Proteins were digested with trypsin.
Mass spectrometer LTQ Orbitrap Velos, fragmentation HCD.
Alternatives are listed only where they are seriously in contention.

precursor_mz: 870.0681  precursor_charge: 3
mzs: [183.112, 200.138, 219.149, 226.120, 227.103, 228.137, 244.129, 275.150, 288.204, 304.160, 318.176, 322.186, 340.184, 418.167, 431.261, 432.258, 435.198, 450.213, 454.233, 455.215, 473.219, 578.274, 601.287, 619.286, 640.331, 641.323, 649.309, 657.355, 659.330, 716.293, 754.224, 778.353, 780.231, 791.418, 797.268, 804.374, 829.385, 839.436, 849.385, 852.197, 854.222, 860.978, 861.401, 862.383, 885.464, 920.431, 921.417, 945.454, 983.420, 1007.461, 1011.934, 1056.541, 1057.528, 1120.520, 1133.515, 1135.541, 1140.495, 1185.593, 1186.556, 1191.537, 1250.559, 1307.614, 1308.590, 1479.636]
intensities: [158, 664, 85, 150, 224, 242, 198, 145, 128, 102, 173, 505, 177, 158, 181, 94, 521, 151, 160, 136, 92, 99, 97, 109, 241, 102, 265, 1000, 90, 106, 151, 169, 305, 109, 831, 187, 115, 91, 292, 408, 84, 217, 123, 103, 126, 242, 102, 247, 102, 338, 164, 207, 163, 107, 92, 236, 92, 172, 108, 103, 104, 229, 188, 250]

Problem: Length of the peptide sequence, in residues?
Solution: It has 27 residues.

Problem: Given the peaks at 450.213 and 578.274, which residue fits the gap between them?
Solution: Measured gap 128.061 versus residue mass 128.059: a match to glutamine (Q).

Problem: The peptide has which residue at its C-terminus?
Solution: Arginine, written R.

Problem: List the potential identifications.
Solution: NLTGSLGGGEDKGDGDKSAAEAQGMSR
Certainty: high

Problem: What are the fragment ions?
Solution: 200.138 (a2), 228.137 (b2), 450.213 (y4), 578.274 (y5), 649.309 (y6), 778.353 (y7), 804.374 (y16²⁺), 849.385 (y8), 920.431 (y9), 983.420 (y20²⁺), 1007.461 (y10), 1011.934 (y21²⁺), 1135.541 (y11), 1140.495 (y24²⁺), 1186.556 (b13), 1250.559 (y12), 1307.614 (y13), 1479.636 (y15)